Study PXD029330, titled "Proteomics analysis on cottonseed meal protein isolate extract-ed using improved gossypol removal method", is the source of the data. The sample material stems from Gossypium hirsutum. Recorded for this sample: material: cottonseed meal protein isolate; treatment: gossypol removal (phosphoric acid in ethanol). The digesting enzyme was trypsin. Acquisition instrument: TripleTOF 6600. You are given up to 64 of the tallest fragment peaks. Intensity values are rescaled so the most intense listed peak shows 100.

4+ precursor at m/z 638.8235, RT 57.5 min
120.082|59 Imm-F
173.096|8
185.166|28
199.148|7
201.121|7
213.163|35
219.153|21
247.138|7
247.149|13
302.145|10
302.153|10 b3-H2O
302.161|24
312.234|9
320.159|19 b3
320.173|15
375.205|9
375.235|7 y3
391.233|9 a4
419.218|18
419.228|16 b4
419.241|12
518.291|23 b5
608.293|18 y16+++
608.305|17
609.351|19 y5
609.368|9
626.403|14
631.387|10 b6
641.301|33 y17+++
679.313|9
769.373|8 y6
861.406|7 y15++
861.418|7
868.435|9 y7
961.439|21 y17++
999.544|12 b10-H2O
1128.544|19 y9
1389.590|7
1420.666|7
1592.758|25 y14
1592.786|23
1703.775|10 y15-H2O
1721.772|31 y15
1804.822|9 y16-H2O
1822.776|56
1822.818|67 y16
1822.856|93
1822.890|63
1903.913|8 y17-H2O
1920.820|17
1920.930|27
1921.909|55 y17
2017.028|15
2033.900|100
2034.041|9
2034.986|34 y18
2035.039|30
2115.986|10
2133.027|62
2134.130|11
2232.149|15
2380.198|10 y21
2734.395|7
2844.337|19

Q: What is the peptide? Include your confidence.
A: {"ATFVVLVTEGNGHVEMVC(cam)PHLSR": "99%"}

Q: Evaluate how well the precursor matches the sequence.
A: A theoretical m/z of 638.8242 puts the error at -1.0 ppm.

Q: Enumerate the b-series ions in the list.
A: b3, b4, b5 and b6.